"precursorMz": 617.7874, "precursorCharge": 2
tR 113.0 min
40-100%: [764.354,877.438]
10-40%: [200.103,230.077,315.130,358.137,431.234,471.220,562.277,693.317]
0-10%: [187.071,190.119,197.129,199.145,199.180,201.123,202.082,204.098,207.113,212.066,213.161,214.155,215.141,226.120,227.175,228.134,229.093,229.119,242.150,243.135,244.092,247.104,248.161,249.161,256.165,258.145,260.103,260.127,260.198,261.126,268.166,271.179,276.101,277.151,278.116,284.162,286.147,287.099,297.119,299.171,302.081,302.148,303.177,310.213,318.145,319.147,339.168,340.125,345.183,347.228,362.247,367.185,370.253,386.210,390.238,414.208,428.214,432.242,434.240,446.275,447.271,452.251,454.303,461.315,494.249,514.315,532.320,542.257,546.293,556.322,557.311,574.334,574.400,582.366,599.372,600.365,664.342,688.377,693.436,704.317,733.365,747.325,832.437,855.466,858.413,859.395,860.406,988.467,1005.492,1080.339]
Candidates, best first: {"(carb)-DAQIAMMQQR": "firm, 99%"}
Mods: carbamylation on the N-terminus | Chemical formula: C48H83N17O17S2 | Monoisotopic mass: 1233.5594 Da | Mass error: +0.7 ppm | Explained intensity: 56% | Stretches of unproven order: D1-A2, Q9-R10
Fragment matches: y2 +QR (303.177); y3 +Q (431.234); y4 +M (562.277); y5 +M (693.317); y6 +A (764.354); y7 +I (877.438); y8 +Q (1005.492); b2 +(carb)-DA (230.077); b3 +Q (358.137); b4 +I (471.220); b5 +A (542.257); y3-NH3 (414.208); y6-NH3 (747.325); y7-NH3 (860.406); y8-NH3 (988.467); b2-H2O (212.066); b3-H2O (340.125); a2 (202.082); AQ internal (200.103); QI-CO internal (214.155); QI internal (242.150)

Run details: Taxonomy: Homo sapiens. Recorded for this sample: run type: fraction series; material: cell lysate tryptic digest; method: 2D SCX-RP UHPLC-MS/MS, long gradients; fraction: SCX flow-through. Proteins were cut into peptides with trypsin. The spectra were recorded with HCD fragmentation.